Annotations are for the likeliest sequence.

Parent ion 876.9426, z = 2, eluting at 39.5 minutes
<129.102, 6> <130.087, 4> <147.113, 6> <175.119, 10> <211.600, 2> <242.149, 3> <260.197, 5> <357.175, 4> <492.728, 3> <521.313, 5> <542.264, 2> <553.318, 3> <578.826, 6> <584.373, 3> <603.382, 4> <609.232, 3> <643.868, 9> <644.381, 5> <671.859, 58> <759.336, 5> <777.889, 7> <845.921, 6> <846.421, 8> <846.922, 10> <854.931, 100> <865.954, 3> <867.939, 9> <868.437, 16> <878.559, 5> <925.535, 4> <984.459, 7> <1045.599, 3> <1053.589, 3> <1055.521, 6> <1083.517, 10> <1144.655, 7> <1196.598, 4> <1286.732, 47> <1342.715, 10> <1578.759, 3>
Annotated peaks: y1 +R (175.119), y4 +HQL (553.318), y7 +LVL (878.559), y9 +HE (1144.655), y13²⁺ (777.889), b6 (609.232), b14 (1578.759), parent-H2O²⁺ (867.939), parent-NH3²⁺ (868.437)
Sequence: TPGAMEHELVLHQLR with a sodium ion in place of a proton (+21.982 Da) (unlocalised)
Est. probability: 0.40
Other possibilities: none in contention

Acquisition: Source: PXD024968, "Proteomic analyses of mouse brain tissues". The sample material stems from Mus musculus. enzyme=trypsin. MS2 spectra: HCD, acquired on Q Exactive HF.